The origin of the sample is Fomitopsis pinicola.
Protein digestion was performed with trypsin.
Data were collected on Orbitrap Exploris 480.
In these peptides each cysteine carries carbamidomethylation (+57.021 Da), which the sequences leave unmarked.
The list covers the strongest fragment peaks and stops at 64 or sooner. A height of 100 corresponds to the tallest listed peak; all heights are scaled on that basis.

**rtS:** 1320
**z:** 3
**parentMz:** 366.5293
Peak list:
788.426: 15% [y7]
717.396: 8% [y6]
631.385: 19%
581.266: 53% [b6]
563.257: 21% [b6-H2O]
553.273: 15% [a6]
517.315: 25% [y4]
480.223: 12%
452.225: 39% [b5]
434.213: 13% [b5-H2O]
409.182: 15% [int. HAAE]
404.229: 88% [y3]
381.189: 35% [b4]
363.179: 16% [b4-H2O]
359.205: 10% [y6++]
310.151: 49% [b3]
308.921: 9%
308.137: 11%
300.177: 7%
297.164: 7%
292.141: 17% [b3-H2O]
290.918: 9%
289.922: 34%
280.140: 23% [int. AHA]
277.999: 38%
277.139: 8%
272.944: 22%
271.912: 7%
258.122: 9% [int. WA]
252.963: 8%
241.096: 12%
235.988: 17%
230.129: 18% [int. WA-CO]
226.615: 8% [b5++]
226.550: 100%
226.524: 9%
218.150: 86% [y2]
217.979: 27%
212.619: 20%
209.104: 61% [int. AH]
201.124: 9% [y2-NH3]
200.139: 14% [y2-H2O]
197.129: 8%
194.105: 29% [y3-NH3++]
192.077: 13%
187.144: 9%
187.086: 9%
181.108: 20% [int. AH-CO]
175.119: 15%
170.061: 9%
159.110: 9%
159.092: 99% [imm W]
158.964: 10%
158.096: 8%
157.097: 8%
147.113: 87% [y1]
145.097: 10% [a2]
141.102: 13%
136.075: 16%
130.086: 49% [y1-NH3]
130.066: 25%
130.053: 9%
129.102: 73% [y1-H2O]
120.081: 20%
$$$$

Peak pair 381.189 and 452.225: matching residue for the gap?
The residue matching the gap of 71.036 is alanine (A), residue mass 71.037.

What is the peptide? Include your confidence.
TAHAAEIWAK (confidence 99%)